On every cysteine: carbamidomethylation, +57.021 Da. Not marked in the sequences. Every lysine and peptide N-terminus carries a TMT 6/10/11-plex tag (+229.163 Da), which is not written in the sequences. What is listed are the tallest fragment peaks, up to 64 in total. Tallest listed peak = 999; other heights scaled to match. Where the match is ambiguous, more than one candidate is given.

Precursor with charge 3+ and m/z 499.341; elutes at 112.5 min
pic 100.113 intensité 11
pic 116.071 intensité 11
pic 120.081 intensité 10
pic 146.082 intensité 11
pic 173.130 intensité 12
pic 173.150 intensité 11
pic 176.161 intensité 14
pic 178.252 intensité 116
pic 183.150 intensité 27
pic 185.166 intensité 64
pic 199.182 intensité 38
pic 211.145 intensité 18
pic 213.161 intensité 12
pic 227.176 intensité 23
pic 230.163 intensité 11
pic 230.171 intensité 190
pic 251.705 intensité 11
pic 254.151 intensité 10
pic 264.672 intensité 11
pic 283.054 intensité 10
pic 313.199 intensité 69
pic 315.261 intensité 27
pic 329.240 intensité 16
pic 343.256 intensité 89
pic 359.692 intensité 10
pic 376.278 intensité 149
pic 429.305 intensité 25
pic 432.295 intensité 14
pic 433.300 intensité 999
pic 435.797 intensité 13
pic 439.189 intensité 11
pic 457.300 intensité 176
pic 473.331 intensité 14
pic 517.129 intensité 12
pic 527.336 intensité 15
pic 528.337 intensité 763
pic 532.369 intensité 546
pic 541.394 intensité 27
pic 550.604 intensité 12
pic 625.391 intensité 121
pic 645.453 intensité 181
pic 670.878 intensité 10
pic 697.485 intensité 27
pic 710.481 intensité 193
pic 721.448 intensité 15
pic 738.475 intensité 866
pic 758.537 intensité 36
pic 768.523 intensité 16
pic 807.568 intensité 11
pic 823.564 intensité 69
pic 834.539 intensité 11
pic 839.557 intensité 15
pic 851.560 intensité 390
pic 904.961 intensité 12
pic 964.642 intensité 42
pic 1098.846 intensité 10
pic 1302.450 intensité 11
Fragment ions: 376.278 (y1); 433.300 (y2); 532.369 (y3); 645.453 (y4); 758.537 (y5); 343.256 (b1); 457.300 (b2); 528.337 (b3); 625.391 (b4); 738.475 (b5); 851.560 (b6); 964.642 (b7); 721.448 (b5-NH3); 834.539 (b6-NH3); 315.261 (a1); 429.305 (a2); 710.481 (a5); 823.564 (a6); 183.150 (int. PL-CO); 185.166 (int. LV-CO); 199.182 (int. LL-CO); 211.145 (int. PL); 213.161 (int. LV); 227.176 (int. LL); 230.171 (whole tag)
Top hit: LNAPLLLVGK
Assignment confidence: 99%
Alternative assignments: none in contention
Formula: C65[13C]8H128N14[15N]2O16
Theoretical neutral mass: 1494.9903 Da
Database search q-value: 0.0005
Protein: Immunoglobulin I-set domain protein (Dhaf_0496, B8FU14)
Species: Desulfitobacterium hafniense
Neutral mass: 1495.001 Da
Stretches of unproven order: none

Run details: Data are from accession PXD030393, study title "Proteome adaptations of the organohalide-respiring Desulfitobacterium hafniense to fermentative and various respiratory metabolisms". Organism: Desulfitobacterium hafniense DCB-2. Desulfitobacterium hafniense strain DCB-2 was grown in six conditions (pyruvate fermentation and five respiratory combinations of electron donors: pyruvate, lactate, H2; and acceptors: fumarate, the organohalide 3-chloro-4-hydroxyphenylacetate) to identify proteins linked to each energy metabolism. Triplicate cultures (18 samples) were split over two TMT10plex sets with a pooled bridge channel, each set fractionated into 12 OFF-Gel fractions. The digestion used trypsin. Which instrument and fragmentation? Orbitrap Fusion Lumos and HCD.